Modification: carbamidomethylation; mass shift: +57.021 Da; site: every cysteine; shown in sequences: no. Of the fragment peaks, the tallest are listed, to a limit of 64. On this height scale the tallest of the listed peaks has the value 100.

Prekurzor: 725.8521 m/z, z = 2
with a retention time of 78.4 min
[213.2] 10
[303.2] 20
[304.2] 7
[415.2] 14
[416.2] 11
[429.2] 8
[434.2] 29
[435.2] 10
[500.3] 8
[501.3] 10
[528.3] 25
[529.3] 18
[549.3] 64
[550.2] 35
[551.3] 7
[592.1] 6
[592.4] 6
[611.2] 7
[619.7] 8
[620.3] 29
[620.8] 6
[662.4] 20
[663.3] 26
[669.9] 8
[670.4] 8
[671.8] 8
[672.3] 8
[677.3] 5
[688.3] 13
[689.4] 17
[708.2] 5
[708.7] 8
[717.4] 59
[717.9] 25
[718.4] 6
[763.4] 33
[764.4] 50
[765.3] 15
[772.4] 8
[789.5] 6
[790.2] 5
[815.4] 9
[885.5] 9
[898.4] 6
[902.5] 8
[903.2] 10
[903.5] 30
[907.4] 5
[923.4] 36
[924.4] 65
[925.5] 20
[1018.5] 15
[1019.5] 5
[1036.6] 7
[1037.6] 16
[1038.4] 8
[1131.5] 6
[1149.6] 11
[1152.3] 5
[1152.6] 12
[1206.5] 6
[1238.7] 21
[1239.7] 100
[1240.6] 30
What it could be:
1) IVSDLCTIDMGAR [99%]
Modifications: only the fixed ones
Molecular formula: C59H103N17O21S2
Error: -4.1 ppm
Bond coverage: 8 of 12
Protein: Protein kinase domain-containing protein (AB1Y20_012103, A0AB34IQ98)
Protein positions: 369-381
Organism: Prymnesium parvum
Order taken from the database: I1-V2, S3-D4, G11-R13
Peak assignments: 303.2 [y3] | 434.2 [y4] | 549.3 [y5] | 662.4 [y6] | 763.4 [y7] | 923.4 [y8] | 1036.6 [y9] | 1238.7 [y11] | 619.7 [y11²⁺] | 213.2 [b2] | 415.2 [b4] | 528.3 [b5] | 688.3 [b6] | 789.5 [b7] | 902.5 [b8] | 1018.5 [y9-H2O] | 670.4 [b6-H2O] | 1131.5 [b10-NH3] | 500.3 [a5] | 435.2 [y4 isotope]

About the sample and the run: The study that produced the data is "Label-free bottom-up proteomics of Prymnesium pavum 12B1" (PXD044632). The sample derives from Prymnesium parvum. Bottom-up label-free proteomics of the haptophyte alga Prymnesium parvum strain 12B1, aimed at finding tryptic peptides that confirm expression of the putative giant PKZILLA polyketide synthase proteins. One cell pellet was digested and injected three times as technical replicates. Sample conditions: strain: 12B1; material: lyophilized cell pellet; extract: tryptic peptides (urea/SDS lysate). The peptides come from proteins digested with trypsin. Spectra were acquired by CID fragmentation; the instrument was Orbitrap Fusion. Expect fragment mass errors of up to 0.5 m/z.